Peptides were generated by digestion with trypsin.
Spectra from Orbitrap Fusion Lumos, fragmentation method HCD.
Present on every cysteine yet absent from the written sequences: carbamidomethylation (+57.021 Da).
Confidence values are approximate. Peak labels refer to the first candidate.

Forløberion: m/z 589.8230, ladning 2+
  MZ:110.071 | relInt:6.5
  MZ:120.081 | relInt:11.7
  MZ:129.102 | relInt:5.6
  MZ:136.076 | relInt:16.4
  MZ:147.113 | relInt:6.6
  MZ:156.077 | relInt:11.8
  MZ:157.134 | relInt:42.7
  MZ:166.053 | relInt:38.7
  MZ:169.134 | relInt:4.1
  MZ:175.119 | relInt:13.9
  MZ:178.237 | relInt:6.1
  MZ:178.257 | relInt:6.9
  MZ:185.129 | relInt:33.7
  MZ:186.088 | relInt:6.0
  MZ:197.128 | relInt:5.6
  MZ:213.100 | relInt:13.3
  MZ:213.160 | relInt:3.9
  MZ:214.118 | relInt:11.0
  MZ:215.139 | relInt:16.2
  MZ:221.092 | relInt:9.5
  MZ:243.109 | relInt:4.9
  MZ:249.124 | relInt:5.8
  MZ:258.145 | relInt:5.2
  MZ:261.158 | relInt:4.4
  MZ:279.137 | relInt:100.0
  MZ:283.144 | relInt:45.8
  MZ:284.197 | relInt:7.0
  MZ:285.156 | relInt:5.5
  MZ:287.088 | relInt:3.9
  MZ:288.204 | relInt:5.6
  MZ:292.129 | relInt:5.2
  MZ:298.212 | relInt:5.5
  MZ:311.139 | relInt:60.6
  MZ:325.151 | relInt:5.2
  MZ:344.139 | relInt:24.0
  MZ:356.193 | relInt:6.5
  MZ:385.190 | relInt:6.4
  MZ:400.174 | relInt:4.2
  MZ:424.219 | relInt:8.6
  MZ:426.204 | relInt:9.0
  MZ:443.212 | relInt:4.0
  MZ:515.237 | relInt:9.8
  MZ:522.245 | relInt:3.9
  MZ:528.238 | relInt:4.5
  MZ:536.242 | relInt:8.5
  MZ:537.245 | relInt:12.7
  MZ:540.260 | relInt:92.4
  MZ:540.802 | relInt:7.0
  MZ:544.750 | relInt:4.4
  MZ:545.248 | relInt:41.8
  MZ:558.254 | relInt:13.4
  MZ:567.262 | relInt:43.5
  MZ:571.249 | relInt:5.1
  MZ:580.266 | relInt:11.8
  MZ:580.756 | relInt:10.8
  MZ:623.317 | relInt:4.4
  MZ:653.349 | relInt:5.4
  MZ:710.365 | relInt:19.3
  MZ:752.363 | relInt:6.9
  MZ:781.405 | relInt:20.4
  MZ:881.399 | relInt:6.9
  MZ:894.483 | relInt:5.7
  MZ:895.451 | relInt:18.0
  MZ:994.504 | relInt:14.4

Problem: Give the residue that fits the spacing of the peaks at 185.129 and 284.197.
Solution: Delta = 99.068; match: valine (V) (residue mass 99.068).

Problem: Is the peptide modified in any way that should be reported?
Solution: Negative.

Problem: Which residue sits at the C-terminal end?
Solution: Histidine, symbol H.

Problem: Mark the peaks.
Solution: y1 +H = 156.08, y2 +G = 213.10, y3 +M = 344.14, y4 +V = 443.21, y5 +P = 540.26, y6 +I = 653.35, y7 +G = 710.37, y8 +A = 781.41, y9 +N = 895.45, y10 +V = 994.50, b2 +AI = 185.13, b3 +V = 284.20, a2 = 157.13, int. NAG = 243.11, int. VNA = 285.16, int. NAGI = 356.19, int. PVMG = 385.19, H immonium = 110.07

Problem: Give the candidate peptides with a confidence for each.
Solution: AIVNAGIPVMGH
Confidence: 0.99